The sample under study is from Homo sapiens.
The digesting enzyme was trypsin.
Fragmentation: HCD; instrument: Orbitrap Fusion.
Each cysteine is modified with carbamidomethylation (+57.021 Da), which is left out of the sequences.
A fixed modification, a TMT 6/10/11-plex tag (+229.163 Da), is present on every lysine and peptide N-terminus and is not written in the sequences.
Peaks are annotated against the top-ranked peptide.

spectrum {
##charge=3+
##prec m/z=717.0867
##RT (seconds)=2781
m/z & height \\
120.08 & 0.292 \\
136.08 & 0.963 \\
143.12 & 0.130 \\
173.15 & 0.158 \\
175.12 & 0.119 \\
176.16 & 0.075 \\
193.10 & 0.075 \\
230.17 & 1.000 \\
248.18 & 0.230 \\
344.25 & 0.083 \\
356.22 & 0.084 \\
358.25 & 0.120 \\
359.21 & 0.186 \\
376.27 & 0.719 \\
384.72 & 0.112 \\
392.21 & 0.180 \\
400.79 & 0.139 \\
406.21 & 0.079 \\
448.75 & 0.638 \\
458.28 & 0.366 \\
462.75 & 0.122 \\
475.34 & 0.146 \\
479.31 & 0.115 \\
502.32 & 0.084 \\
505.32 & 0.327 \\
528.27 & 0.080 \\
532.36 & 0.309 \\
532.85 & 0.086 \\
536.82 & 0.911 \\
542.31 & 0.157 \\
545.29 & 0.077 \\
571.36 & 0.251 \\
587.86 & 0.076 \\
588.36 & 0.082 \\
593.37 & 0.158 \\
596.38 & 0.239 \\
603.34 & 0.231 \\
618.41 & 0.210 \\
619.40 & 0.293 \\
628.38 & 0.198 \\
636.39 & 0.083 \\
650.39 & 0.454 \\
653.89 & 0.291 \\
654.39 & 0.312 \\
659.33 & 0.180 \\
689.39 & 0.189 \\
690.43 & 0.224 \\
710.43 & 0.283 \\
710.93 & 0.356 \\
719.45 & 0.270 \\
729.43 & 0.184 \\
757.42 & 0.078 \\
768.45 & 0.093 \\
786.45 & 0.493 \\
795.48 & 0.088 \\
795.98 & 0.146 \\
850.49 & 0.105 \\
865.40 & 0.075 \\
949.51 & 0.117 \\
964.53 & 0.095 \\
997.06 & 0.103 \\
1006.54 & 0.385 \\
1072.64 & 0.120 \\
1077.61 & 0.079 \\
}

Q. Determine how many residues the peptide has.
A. Residues: 12.

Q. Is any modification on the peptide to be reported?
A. No reportable modification.

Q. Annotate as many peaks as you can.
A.
ion	m/z
y(1) +K	376.27
y(2) +E	505.32
y(3) +L	618.41
y(4) +T	719.45
y(5) +M	850.49
y(6) +N	964.53
y(7) +L	1077.61
b(2)++ +KQ	358.25
b(4)++ +IE	479.31
b(5) +D	1072.64
b(5)++	536.82
b(6)++ +L	593.37
b(7)++ +N	650.39
b(9)-H2O++	757.42
tag ion	230.17

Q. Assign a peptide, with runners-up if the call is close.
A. KQIEDLNMTLEK [99%]

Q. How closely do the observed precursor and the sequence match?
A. Calculated m/z: 717.0884; error: -2.3 ppm.

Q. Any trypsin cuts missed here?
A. 1 missed: after K1.

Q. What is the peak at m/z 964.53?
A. You are looking at y(6) at m/z 964.53, which corresponds to the last 6 residues (NMTLEK), charge 1+.

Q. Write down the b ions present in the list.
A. b2, b4, b5, b6 and b7.